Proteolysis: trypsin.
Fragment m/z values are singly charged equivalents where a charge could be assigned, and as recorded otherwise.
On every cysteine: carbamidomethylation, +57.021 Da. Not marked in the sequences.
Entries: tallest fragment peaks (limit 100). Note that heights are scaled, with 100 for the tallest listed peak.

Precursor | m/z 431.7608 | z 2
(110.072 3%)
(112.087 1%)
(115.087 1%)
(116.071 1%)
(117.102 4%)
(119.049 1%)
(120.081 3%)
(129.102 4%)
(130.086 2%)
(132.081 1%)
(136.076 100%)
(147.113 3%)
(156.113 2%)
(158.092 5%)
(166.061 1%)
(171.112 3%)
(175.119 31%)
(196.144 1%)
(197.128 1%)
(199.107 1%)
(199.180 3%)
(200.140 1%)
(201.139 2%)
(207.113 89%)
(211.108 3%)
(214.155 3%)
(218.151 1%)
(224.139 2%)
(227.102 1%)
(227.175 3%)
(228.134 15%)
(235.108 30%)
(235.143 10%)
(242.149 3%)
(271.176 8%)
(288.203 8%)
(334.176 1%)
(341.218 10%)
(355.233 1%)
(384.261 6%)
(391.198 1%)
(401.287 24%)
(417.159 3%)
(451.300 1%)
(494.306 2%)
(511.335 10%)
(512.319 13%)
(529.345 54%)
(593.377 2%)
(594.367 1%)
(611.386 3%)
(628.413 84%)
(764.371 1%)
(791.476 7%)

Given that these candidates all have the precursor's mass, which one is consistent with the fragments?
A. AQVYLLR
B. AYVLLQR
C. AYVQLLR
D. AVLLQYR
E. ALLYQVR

C: AYVQLLR.

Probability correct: 0.99
Peak assignments:
112.087	imm. R-NH3
136.076	imm. Y
158.092	y1-NH3
175.119	y1
199.180	int(LL-CO)
200.140	int(VQ-CO)
207.113	a2
214.155	int(QL-CO)
227.175	int(LL)
228.134	int(VQ)
235.108	b2
242.149	int(QL)
271.176	y2-NH3
288.203	y2
334.176	b3
341.218	int(VQL)
355.233	int(QLL)
384.261	y3-NH3
391.198	int(YVQ)
401.287	y3
511.335	y4-H2O
512.319	y4-NH3
529.345	y4
611.386	y5-NH3
628.413	y5
791.476	y6